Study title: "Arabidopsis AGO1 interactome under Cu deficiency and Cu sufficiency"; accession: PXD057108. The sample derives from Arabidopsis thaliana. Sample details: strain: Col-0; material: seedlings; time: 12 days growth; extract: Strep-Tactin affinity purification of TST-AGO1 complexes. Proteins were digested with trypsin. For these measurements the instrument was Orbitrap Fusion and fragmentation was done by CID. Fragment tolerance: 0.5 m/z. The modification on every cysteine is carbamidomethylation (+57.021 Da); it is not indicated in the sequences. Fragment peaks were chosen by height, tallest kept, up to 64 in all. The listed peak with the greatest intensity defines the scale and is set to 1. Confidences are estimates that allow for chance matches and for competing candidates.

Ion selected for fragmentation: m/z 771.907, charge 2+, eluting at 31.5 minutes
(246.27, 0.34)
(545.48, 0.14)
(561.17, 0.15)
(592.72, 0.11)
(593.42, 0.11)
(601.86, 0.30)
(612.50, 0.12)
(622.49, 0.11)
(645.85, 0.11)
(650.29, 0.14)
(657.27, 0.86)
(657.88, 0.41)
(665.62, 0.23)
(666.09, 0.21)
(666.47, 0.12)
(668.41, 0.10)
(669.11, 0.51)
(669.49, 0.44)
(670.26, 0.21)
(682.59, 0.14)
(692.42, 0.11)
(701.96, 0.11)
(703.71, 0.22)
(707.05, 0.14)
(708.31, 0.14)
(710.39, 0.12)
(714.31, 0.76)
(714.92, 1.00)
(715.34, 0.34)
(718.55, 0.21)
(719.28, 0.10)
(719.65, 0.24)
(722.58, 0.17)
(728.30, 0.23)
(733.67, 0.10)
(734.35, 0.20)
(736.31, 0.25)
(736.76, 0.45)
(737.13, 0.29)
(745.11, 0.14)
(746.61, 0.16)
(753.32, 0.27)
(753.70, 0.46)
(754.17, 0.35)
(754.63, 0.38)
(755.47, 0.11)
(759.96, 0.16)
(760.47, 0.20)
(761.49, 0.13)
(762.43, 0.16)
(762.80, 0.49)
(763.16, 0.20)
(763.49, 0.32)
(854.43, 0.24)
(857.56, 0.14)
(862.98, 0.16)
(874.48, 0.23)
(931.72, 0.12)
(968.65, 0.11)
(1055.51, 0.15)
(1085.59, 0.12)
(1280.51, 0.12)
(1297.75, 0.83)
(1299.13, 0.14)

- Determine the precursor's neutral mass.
  Multiplying (m/z − 1.00728) by 2 gives a neutral mass of 1541.799 Da.

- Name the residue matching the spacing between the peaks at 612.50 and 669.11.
  Taking the difference yields 56.61, in agreement with glycine (G), residue mass 57.02.

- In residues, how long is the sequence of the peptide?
  Length: 15 residues.

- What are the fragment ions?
  y2 (246.27); y6 (612.50); y7 (669.11); y9 (854.43); y10 (968.65); y11 (1055.51); y12^2 (601.86); y13^2 (666.09); b7 (746.61); b8 (874.48); b9 (931.72); b11 (1085.59); b13 (1297.75); b7-H2O (728.30); b8-NH3 (857.56); precursor-H2O^2 (762.80)

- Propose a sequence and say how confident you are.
    IVQFSNGKGPGPDAR, almost certain, 99%

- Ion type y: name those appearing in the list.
  y2, y6, y7, y9, y10, y11, y12 and y13.

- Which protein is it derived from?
  Ethanolamine-phosphate cytidylyltransferase (PECT1, Q9ZVI9), residues 241 to 255.